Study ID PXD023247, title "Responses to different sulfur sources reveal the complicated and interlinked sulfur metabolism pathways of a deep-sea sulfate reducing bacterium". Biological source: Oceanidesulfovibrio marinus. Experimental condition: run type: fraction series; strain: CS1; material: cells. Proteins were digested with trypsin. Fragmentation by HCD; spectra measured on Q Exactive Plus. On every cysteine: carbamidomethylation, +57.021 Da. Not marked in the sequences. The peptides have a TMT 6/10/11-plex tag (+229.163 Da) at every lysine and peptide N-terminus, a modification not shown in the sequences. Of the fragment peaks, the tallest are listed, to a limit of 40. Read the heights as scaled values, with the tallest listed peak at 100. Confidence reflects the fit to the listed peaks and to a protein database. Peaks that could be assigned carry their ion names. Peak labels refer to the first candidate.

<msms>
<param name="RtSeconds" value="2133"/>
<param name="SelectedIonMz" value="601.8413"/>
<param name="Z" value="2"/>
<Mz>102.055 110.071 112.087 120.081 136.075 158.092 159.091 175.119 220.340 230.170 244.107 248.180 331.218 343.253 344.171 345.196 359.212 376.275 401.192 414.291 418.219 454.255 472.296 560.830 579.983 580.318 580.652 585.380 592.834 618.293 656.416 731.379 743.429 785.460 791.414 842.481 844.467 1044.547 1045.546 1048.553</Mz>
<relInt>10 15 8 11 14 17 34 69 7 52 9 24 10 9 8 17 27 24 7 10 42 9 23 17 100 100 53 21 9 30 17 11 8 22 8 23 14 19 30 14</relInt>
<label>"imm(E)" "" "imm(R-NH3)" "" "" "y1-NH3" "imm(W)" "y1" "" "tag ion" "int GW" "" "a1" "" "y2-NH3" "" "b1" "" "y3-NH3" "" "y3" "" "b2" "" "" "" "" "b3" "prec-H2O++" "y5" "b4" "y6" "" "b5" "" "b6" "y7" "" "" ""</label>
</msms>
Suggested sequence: ELIAEGWR - secure, 99%
Modified residues: only the fixed ones
Chemical formula: C52[13C]4H88N13[15N]O15
Monoisotopic mass: 1201.6658 Da
Matched intensity: 49%
Bonds covered: 7 of 7
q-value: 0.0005
Neutral mass: 1201.668 Da